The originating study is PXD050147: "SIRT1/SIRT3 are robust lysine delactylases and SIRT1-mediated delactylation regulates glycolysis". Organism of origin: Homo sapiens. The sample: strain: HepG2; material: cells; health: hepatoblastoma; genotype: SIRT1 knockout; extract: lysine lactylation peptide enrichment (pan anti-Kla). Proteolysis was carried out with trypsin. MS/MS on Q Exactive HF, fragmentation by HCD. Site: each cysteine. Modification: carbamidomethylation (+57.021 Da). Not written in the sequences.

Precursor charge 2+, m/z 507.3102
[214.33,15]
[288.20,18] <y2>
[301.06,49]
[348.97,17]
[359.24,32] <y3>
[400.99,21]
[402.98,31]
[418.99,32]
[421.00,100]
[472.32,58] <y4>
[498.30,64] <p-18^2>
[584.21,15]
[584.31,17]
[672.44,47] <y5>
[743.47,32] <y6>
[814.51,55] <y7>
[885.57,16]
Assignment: QAAAK(lac)LALR (confidence 75%)
Neutral mass: 1012.606 Da